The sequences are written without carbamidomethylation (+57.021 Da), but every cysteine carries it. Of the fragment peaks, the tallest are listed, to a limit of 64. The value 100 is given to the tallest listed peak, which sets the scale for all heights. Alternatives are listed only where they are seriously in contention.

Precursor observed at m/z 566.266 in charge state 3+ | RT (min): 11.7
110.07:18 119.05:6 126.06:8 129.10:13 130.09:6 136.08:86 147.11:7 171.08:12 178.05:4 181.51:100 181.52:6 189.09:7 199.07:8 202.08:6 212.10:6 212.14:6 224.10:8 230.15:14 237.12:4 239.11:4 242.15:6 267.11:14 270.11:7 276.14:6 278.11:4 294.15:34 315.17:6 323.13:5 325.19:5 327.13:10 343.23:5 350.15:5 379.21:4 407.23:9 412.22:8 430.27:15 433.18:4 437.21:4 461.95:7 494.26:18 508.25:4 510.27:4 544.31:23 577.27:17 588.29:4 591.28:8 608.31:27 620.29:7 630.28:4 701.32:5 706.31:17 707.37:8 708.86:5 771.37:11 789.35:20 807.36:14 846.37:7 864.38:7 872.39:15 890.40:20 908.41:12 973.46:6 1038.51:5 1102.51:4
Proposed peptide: ESAGLHETTYNSIM(+15.99)K - 50% / ESAGIHETTYNSIM(+15.99)K - 50%
These differ only by I and L, which have the same mass.
Assignments (best match): y(1) 147.11; y(2) 294.15; y(3) 407.23; y(4) 494.26; y(5) 608.31; y(6) 771.37; y(8) 973.46; y(9) 1102.51; y(10)++ 620.29; y(1)-H2O 129.10; y(1)-NH3 130.09; y(2)-CH4SO 230.15; y(2)-H2O 276.14; y(3)-CH4SO 343.23; y(4)-CH4SO 430.27; y(5)-CH4SO 544.31; y(5)-NH3 591.28; y(6)-CH4SO 707.37; y(9)-CH4SO 1038.51; y(10)-CH4SO++ 588.29; b(2)-H2O 199.07; b(3)-H2O 270.11; b(4)-H2O 327.13; b(6)-H2O 577.27; b(7)-H2O 706.31; b(8)-H2O 807.36; b(9)-H2O 908.41; a(2) 189.09; int NS 202.08; int HE-CO 239.11; int AGL 242.15; int HE 267.11; int YN 278.11; int NSI 315.17; int AGLH 379.21; int GLHE 437.21; Imm-H 110.07; Imm-Y 136.08

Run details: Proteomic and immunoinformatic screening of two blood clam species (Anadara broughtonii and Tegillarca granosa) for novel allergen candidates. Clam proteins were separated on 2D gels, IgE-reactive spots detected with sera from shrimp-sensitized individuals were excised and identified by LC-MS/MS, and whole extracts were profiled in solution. For digestion, trypsin was used. The instrument in this experiment was Orbitrap Exploris 240.